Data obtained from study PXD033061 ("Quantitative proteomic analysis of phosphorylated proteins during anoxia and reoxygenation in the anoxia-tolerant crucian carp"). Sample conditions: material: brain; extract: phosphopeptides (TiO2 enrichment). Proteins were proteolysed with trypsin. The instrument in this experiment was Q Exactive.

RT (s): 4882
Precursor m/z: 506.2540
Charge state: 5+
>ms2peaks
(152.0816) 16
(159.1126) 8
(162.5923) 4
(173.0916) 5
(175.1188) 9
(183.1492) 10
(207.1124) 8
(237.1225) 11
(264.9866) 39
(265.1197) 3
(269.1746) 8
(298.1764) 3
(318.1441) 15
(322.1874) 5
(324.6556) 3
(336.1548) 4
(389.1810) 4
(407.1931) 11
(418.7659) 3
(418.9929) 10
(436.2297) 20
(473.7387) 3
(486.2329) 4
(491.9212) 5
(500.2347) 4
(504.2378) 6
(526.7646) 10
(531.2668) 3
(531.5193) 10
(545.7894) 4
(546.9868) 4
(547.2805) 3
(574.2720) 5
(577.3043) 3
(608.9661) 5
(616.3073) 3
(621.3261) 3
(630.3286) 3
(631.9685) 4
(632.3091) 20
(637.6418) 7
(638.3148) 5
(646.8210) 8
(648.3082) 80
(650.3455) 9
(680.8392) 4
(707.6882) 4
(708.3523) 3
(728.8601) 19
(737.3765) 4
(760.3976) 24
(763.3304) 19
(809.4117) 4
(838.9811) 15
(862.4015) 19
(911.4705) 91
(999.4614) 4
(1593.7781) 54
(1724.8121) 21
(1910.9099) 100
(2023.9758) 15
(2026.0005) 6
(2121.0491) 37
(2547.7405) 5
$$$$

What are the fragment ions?
b2 at 173.09, y1 at 175.12, internal TY-CO at 237.12, internal TY at 265.12, internal PLS at 298.18, b3-H2O at 318.14, y2 at 322.19, y5++ at 324.66, b3 at 336.15, b4-H2O at 389.18, b4 at 407.19, y3 at 436.23, b5-H2O at 486.23, y8++ at 500.23, y16+++ at 637.64, y5 at 648.31, y18+++ at 707.69, b13++ at 708.35, y12++ at 728.86, y6 at 763.33, y7 at 862.40, y8 at 999.46, y13 at 1593.78, y14 at 1724.81, y16 at 1910.91, y18 at 2121.05

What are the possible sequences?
{"ATYAPLSVMHSEKLHVDPDNFR": "99%"}